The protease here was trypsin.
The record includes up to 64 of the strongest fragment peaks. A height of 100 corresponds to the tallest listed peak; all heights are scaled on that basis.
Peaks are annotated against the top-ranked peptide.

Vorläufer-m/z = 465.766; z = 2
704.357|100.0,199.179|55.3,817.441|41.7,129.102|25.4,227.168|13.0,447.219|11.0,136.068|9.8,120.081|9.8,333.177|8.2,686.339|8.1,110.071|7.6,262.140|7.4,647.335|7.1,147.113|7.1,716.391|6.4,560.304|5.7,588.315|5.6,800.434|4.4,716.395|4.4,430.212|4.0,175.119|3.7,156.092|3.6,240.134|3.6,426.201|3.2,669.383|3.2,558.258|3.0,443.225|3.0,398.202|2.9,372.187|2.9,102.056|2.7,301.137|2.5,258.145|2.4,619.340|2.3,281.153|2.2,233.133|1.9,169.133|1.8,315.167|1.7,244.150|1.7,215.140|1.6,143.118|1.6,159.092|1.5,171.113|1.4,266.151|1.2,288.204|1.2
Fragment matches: y1+ +K = 147.11, y2+ +D = 262.14, y3+ +A = 333.18, y4+ +N = 447.22, y5+ +L = 560.30, y6+ +S = 647.34, y7+ +G = 704.36, y8+ +L = 817.44, y1-H2O+ = 129.10, y3-H2O+ = 315.17, y7-H2O+ = 686.34, a2+ = 199.18, internal LG-CO = 143.12, internal LG = 171.11, internal LGS-H2O = 240.13, internal LGS = 258.15, internal GSLN = 372.19
Peptide: ILGSLNADK [near certain, 99%]
Mods: none
Molecular formula: C40H71N11O14
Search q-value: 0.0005
Order taken from the database: none